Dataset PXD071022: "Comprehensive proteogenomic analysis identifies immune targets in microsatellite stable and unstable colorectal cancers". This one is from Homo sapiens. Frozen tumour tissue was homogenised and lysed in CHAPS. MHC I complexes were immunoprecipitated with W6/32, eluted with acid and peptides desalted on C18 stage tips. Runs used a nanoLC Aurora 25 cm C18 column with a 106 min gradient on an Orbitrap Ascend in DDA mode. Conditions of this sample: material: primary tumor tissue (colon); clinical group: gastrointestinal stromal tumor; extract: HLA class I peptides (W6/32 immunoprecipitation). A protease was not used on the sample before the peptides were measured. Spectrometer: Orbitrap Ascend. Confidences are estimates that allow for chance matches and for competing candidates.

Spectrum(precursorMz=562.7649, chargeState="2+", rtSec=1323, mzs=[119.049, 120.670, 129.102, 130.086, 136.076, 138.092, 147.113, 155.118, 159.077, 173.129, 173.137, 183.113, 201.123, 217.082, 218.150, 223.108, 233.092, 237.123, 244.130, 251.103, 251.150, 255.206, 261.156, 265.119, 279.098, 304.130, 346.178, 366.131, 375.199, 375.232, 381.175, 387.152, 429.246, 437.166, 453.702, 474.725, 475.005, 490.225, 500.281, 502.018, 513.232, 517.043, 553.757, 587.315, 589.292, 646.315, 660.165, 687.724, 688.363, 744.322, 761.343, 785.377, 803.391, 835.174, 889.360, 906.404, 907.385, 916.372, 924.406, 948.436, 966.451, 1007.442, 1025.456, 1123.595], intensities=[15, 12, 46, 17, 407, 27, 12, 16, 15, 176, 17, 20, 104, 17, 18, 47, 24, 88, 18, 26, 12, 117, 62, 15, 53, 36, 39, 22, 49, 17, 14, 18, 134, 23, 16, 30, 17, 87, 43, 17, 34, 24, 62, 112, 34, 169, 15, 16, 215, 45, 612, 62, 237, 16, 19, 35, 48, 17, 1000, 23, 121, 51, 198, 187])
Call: ASYDTSAPNAK
Reliability: 99%
Not ruled out: none found
Theoretical neutral mass: 1123.5146 Da
Precursor mass error: +0.6 ppm
Share of listed intensity explained: 34%
Bonds covered: 8 of 10
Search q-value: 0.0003
Protein match: N(6)-adenosine-methyltransferase non-catalytic subunit METTL14 (METTL14, Q9HCE5)
Residues: 53-63
Species: Homo sapiens
Precursor neutral mass: 1123.515 Da
Stretches of unproven order: A1-S2, P8-N9
Fragment ions:
- 147.113: y1
- 218.150: y2
- 429.246: y4
- 500.281: y5
- 587.315: y6
- 688.363: y7
- 803.391: y8
- 966.451: y9
- 159.077: b2
- 437.166: b4
- 907.385: b9
- 129.102: y1-H2O
- 130.086: y1-NH3
- 201.123: y2-NH3
- 785.377: y8-H2O
- 948.436: y9-H2O
- 474.725: y9-H2O++
- 304.130: b3-H2O
- 553.757: precursor-H2O++
- 366.131: int(SYD)
- 136.076: Y immonium
Apparently also in the isolation window: VTYNGVDNNK (2+, m/z 562.27): y2 261.156, y3 375.199, y4 490.225, y5 589.292, y6 646.315